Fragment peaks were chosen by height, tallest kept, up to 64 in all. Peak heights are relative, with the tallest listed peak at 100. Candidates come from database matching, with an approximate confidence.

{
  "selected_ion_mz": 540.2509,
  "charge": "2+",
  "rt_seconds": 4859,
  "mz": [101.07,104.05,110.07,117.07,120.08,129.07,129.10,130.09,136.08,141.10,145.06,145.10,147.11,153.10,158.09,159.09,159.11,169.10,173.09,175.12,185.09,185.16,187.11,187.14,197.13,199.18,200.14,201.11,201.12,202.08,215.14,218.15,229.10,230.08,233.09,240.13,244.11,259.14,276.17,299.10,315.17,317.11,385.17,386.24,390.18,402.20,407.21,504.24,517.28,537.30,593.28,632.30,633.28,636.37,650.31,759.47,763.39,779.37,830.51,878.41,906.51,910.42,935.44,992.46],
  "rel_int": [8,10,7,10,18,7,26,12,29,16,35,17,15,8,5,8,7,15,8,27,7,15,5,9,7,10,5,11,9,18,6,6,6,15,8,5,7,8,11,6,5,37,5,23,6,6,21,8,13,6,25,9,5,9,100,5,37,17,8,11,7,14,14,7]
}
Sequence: SGGDLGWMTR 0.99
PTMs: none
Calculated monoisotopic mass: 1078.4866 Da
Precursor error: +0.6 ppm
Explained intensity: 51%
Order taken from the database: none
Fragment ions:
mz,ion
104.05,imm(M)
117.07,a2
145.06,b2
158.09,y1-NH3
159.09,imm(W)
175.12,y1
202.08,b3
230.08,int GGD
233.09,int MT
244.11,int GW
259.14,y2-NH3
276.17,y2
299.10,b4-H2O
317.11,b4
390.18,y3-NH3
407.21,y3
593.28,y4
632.30,y5-H2O
633.28,y5-NH3
650.31,y5
763.39,y6
878.41,y7
935.44,y8
992.46,y9

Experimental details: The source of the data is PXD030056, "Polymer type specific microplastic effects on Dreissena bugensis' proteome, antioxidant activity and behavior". Sample: Dreissena rostriformis bugensis. Experimental condition: material: digestive gland. The digestion used trypsin. Tandem mass spectra were obtained on Q Exactive HF-X.